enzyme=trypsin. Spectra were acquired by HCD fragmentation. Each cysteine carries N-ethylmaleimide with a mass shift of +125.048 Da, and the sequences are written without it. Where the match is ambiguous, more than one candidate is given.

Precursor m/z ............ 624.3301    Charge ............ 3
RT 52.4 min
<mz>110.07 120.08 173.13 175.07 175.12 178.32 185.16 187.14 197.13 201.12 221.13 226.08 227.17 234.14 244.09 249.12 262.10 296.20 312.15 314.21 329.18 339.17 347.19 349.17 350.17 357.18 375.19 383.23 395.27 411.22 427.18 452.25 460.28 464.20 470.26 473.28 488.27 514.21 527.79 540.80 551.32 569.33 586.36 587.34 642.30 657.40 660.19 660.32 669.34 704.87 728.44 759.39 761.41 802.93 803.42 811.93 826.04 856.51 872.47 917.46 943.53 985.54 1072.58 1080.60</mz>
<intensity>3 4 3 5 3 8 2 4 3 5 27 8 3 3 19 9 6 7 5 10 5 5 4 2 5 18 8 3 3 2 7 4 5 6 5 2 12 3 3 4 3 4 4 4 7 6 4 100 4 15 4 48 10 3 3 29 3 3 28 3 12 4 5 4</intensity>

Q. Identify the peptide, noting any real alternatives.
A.
* TFTLAEQHSQAAINAIR (firm, 99%)

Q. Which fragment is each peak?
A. {"110.07": "imm(H)", "120.08": "imm(F)", "175.12": "y1", "221.13": "a2", "249.12": "b2", "350.17": "b3", "473.28": "y4", "540.80": "y10(2+)", "569.33": "y5-NH3", "586.36": "y5", "657.40": "y6", "669.34": "y12(2+)", "704.87": "y13(2+)", "728.44": "y7", "761.41": "y14(2+)", "802.93": "y15-H2O(2+)", "803.42": "y15-NH3(2+)", "811.93": "y15(2+)", "856.51": "y8", "943.53": "y9", "1080.60": "y10"}

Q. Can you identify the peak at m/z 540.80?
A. That peak, m/z 540.80, is y10(2+): the last 10 residues (HSQAAINAIR), charge 2+.

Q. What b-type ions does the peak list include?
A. b2 and b3.

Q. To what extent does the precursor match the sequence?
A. The error is -0.7 ppm, given a calculated m/z of 624.3305.

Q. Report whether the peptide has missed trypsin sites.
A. Zero.